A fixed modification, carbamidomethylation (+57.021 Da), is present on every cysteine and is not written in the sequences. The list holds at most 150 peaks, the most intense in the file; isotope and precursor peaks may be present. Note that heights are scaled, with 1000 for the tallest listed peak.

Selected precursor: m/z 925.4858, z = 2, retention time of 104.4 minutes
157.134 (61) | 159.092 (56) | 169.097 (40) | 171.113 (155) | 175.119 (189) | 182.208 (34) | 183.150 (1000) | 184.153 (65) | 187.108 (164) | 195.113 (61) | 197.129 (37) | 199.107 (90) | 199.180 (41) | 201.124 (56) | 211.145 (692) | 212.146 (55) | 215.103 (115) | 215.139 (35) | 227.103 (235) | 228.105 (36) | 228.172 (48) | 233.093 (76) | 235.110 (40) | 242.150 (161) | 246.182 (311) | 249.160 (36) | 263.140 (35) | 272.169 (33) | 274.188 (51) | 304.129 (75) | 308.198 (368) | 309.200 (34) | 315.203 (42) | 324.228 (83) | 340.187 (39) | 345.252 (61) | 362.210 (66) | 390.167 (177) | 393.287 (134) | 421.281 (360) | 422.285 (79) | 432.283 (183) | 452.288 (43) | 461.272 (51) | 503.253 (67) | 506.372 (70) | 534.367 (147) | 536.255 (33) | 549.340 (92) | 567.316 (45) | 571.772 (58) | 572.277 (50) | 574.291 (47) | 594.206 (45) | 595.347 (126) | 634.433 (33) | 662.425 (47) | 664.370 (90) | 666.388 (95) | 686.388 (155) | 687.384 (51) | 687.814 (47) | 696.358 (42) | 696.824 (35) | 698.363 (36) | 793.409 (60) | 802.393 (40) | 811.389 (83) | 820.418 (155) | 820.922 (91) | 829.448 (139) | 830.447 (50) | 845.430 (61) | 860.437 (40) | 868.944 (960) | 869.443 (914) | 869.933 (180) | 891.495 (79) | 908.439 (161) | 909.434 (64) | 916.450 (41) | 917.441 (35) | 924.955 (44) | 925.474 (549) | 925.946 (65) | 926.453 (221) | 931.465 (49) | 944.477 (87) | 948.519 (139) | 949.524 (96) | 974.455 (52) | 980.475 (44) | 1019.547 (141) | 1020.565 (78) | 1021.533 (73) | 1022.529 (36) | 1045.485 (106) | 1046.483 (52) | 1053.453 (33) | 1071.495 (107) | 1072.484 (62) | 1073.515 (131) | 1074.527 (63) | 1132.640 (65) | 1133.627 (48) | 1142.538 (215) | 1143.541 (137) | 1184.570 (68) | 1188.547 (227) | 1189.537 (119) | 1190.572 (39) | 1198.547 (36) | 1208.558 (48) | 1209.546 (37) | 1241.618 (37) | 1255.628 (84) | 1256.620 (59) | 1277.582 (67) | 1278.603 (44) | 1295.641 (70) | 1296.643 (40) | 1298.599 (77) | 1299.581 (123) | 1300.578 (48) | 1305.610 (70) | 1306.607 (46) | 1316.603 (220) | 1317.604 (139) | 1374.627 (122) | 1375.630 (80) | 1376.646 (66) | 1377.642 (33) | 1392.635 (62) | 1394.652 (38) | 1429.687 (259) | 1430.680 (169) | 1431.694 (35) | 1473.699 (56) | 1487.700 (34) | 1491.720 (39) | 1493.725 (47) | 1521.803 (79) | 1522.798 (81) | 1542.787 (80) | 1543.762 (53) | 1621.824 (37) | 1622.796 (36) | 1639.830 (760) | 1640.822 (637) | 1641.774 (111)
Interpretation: LPPLLQDEDYAYSVVK
Match probability: 0.99
Mass error: +3.3 ppm
Precursor neutral mass: 1848.957 Da
Order not fixed by the main ion series: V15-K16
Ion assignments: 183.150 a2, 868.944 y15^2+, 869.443 y15^2+ isotope, 1639.830 y14, 211.145 b2, 1640.822 y14 isotope, 308.198 b3, 421.281 b4, 246.182 y2, 1429.687 y12, 1188.547 y10, 1316.603 y11, 432.283 y4, 1430.680 y12 isotope, 187.108 internal-SV, 242.150 internal-LQ, 820.418 y14^2+, 534.367 b5, 829.448 y7, 1317.604 y11 isotope, 393.287 a4, 1073.515 y9, 595.347 y5, 1299.581 y11-NH3, 666.388 y6, 549.340 internal-PPLLQ, 820.922 y14^2+ isotope, 664.370 internal-PPLLQD, 944.477 y8, 1255.628 b11, 324.228 internal-PLL, 1542.787 y13, 422.285 b4 isotope, 1298.599 y11-H2O, 1021.533 b9, 506.372 a5, 184.153 a2 isotope, 1074.527 y9 isotope, 345.252 y3, 195.113 internal-PP, 1256.620 b11 isotope, 212.146 b2 isotope, 830.447 y7 isotope, 228.172 y2-H2O, 1300.578 y11-NH3 isotope, 662.425 b6, 567.316 internal-PLLQD, 452.288 internal-PLLQ, 696.358 internal-PLLQDE, 169.097 internal-SV-H2O, 860.437 y15-NH3^2+, 235.110 internal-YA, 1621.824 y14-H2O, 1622.796 y14-NH3, 1022.529 b9 isotope, 1431.694 y12 2nd isotope, 309.200 b3 isotope, 1487.700 b13-H2O, 634.433 a6

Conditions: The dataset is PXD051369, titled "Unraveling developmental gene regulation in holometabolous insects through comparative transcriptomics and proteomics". The material is from Bombyx mori. Protease used: trypsin. MS/MS on Orbitrap Exploris 480, fragmentation by HCD.